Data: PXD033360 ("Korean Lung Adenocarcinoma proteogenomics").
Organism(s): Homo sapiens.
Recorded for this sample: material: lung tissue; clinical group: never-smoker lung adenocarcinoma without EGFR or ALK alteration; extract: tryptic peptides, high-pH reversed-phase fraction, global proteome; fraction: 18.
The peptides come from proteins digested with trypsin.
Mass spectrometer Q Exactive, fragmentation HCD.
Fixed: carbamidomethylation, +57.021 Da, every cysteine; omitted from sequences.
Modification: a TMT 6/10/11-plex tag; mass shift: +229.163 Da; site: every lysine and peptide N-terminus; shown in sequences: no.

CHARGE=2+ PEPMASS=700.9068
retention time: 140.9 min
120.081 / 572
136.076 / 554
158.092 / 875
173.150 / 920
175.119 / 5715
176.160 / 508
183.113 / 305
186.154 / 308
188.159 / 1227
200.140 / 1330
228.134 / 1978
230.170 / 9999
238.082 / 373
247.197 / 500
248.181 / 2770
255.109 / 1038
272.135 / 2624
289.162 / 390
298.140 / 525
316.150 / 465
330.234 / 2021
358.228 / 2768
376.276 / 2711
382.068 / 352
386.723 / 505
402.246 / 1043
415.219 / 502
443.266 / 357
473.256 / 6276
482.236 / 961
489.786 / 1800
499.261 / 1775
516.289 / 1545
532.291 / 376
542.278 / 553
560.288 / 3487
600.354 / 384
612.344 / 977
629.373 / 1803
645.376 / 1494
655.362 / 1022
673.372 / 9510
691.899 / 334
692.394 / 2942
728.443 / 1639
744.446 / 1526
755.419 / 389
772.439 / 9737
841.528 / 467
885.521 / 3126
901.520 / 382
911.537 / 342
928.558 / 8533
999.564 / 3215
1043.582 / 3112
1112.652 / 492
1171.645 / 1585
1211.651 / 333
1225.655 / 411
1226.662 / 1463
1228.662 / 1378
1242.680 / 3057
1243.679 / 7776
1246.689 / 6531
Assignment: QDSLVINLNR
Estimated probability: 99%
Chemical formula: C57[13C]4H106N17[15N]O19; Calculated mass: 1399.7986 Da; Precursor error: +0.3 ppm; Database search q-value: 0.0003; Protein match: FACT complex subunit SPT16 (SUPT16H, Q9Y5B9); Location: 648-657; Species: Homo sapiens; Measured neutral mass: 1399.799 Da; Residues whose order the peaks leave open: none
Peak identities: 175.119: y1, 289.162: y2, 402.246: y3, 516.289: y4, 629.373: y5, 728.443: y6, 841.528: y7, 928.558: y8, 1043.582: y9, 358.228: b1, 473.256: b2, 560.288: b3, 673.372: b4, 772.439: b5, 885.521: b6, 999.564: b7, 1112.652: b8, 158.092: y1-NH3, 272.135: y2-NH3, 499.261: y4-NH3, 612.344: y5-NH3, 911.537: y8-NH3, 542.278: b3-H2O, 655.362: b4-H2O, 755.419: b5-NH3, 330.234: a1, 532.291: a3, 645.376: a4, 744.446: a5, 691.899: prec-H2O 2+, 692.394: prec-NH3 2+, 200.140: internal-IN-CO, 228.134: internal-IN, 298.140: internal-DSL-H2O, 316.150: internal-DSL, 415.219: internal-DSLV, 230.170: tag ion